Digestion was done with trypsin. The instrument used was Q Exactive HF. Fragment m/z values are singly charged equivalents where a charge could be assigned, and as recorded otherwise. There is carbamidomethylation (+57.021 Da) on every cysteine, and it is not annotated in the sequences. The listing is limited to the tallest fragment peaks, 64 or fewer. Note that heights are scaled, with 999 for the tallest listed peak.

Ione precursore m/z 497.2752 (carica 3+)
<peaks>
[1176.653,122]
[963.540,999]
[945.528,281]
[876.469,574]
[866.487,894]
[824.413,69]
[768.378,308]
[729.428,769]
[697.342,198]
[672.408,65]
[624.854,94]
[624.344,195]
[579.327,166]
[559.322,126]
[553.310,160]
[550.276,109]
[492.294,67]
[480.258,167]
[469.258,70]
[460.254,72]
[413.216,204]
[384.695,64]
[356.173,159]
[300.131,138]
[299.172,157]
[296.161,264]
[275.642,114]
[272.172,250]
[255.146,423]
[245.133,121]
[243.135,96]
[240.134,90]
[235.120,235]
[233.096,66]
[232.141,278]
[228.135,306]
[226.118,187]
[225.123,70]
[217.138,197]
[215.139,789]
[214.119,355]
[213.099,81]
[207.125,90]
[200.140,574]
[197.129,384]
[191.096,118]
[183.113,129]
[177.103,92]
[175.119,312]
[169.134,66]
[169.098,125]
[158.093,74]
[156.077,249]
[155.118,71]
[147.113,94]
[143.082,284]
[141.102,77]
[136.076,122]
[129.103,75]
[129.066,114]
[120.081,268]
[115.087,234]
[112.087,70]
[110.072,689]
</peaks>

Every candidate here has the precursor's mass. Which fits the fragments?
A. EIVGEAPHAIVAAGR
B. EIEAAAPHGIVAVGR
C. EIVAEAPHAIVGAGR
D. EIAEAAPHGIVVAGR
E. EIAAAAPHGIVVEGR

Answer: E (EIAAAAPHGIVVEGR). Per candidate, the matched b and y ions number 4 for A, 4 for B, 4 for C, 5 for D and 12 for E.

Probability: 99%
Fragment assignments:
110.07  imm(H)
112.09  imm(R-17)
115.09  internal-AA-28
141.10  internal-AP-28
143.08  internal-AA
158.09  y1-17
169.10  internal-AP
175.12  y1
207.13  internal-PH-28
214.12  internal-AAA
215.14  a2
225.12  b2-18
232.14  y2
235.12  internal-PH
240.13  internal-AAP
243.14  b2
296.16  b3-18
460.25  y4
553.31  y11^2
559.32  y5
624.34  b7
672.41  y6
729.43  y7
866.49  y8
945.53  y9-18
963.54  y9
1176.65  y12